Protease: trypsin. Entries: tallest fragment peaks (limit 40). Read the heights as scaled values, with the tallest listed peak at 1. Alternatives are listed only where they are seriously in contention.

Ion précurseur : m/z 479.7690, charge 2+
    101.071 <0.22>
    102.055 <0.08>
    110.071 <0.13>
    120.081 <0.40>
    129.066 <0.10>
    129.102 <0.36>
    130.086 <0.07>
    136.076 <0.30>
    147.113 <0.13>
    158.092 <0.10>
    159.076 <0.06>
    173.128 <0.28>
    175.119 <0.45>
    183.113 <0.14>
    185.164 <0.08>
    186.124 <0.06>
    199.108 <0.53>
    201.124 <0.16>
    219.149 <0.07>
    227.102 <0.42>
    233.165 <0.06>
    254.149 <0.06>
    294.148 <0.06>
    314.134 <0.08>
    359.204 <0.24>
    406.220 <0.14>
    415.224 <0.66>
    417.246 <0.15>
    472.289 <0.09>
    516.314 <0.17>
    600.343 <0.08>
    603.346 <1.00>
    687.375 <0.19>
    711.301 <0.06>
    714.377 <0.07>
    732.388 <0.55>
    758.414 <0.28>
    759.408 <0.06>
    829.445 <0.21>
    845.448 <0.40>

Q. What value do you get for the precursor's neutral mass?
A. 957.523 Da, which is the difference m/z − 1.00728 multiplied by 2.

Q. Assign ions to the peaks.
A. 101.071 [Imm-Q], 158.092 [y1-17], 173.128 [a2], 175.119 [y1], 183.113 [b2-18], 201.124 [b2], 254.149 [b3-18], 359.204 [y3], 472.289 [y4], 687.375 [y6], 758.414 [y7], 845.448 [y8]

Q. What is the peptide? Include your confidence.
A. ISASQIPSR
Chance of being right: 99%
Other candidates: n/a

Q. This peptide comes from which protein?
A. Integrin alpha-X (Itgax, Q9QXH4), residues 573 to 581.

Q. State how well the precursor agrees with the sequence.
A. We calculate m/z 479.7694, so the error is -0.9 ppm.

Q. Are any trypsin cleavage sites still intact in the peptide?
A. The peptide contains none.

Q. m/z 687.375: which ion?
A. m/z 687.375 represents y6, namely the last 6 residues (SQIPSR), charge 1+.